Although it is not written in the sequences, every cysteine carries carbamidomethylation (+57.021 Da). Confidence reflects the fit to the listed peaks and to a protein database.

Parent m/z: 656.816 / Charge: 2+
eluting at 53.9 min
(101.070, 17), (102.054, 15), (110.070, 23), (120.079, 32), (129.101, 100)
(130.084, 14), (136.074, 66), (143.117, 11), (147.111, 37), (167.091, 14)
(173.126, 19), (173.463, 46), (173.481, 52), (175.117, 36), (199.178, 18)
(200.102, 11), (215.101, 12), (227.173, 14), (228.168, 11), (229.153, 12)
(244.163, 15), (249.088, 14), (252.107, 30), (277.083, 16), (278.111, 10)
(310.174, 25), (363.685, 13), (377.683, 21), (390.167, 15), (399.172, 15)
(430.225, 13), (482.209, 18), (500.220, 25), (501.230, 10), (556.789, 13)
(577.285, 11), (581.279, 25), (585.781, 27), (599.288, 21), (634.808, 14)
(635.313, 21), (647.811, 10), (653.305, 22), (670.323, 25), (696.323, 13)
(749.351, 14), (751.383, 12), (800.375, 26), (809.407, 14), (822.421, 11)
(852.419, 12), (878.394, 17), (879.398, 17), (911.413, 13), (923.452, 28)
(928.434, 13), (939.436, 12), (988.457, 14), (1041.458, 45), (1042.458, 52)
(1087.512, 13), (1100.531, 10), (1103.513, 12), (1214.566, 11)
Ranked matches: {"M(ox)EINLNSFNSK": 0.99}
Modifications: oxidation on M1
Molecular formula: C55H89N15O20S
Share of listed intensity explained: 25%
Bonds covered: 5 of 10
Species: Labeo rohita
Residues whose order the peaks leave open: M1-E2, N6-S10
Interpreted peaks:
(101.070, 17) <unassigned>, (102.054, 15) <immonium E>, (110.070, 23) <unassigned>, (120.079, 32) <immonium F>, (129.101, 100) <y1-H2O>
(130.084, 14) <y1-NH3>, (136.074, 66) <unassigned>, (143.117, 11) <unassigned>, (147.111, 37) <y1>, (167.091, 14) <unassigned>
(173.126, 19) <unassigned>, (173.463, 46) <unassigned>, (173.481, 52) <unassigned>, (175.117, 36) <unassigned>, (199.178, 18) <unassigned>
(200.102, 11) <unassigned>, (215.101, 12) <unassigned>, (227.173, 14) <unassigned>, (228.168, 11) <unassigned>, (229.153, 12) <unassigned>
(244.163, 15) <unassigned>, (249.088, 14) <a2>, (252.107, 30) <unassigned>, (277.083, 16) <b2>, (278.111, 10) <unassigned>
(310.174, 25) <unassigned>, (363.685, 13) <unassigned>, (377.683, 21) <unassigned>, (390.167, 15) <b3>, (399.172, 15) <unassigned>
(430.225, 13) <unassigned>, (482.209, 18) <unassigned>, (500.220, 25) <unassigned>, (501.230, 10) <unassigned>, (556.789, 13) <unassigned>
(577.285, 11) <unassigned>, (581.279, 25) <unassigned>, (585.781, 27) <unassigned>, (599.288, 21) <b5-H2O>, (634.808, 14) <unassigned>
(635.313, 21) <unassigned>, (647.811, 10) <p-H2O++>, (653.305, 22) <unassigned>, (670.323, 25) <unassigned>, (696.323, 13) <y6>
(749.351, 14) <unassigned>, (751.383, 12) <unassigned>, (800.375, 26) <unassigned>, (809.407, 14) <y7>, (822.421, 11) <unassigned>
(852.419, 12) <unassigned>, (878.394, 17) <unassigned>, (879.398, 17) <unassigned>, (911.413, 13) <unassigned>, (923.452, 28) <y8>
(928.434, 13) <unassigned>, (939.436, 12) <unassigned>, (988.457, 14) <unassigned>, (1041.458, 45) <unassigned>, (1042.458, 52) <unassigned>
(1087.512, 13) <unassigned>, (1100.531, 10) <unassigned>, (1103.513, 12) <unassigned>, (1214.566, 11) <unassigned>

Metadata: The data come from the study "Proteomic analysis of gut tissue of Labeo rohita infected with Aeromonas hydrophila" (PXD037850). Taxon: Labeo rohita. Conditions of this sample: material: intestine tissue; treatment: vehicle (PBS injection); time: 48 hours post infection. Protease for the digest: trypsin. The fragmentation method was HCD, and the measurements were made on Orbitrap Fusion.